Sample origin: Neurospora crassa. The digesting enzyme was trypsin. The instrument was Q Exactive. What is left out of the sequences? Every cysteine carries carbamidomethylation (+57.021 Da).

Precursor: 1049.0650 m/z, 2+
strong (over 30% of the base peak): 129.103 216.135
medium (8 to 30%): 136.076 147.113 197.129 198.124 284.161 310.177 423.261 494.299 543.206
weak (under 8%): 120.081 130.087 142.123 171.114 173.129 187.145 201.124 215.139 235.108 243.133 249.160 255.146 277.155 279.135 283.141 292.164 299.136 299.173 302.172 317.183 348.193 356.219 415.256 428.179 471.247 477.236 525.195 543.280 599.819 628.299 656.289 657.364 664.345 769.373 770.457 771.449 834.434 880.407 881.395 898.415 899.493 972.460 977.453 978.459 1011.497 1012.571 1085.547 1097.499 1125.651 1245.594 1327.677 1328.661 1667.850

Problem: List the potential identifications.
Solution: LTSKPSNEDLLEIYALYK
Reliability: confident

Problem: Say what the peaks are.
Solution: 129.103 y1-H2O | 130.087 y1-NH3 | 136.076 imm(Y) | 147.113 y1 | 187.145 a2 | 197.129 b2-H2O | 215.139 b2 | 284.161 b3-H2O | 292.164 y2-H2O | 299.136 PSN internal | 299.173 TSK-H2O internal | 302.172 b3 | 310.177 y2 | 317.183 TSK internal | 348.193 IYA internal | 356.219 LLE internal | 423.261 y3 | 428.179 PSNE internal | 471.247 EDLL internal | 477.236 EIYA internal | 494.299 y4 | 543.206 PSNED internal | 543.280 b10 2+ | 599.819 b11 2+ | 656.289 PSNEDL internal | 657.364 y5 | 664.345 b12 2+ | 770.457 y6 | 834.434 y14 2+ | 899.493 y7 | 972.460 b9 | 1012.571 y8 | 1085.547 b10 | 1125.651 y9 | 1327.677 b12 | 1667.850 y14

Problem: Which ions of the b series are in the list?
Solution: b2, b3, b9, b10, b11 and b12.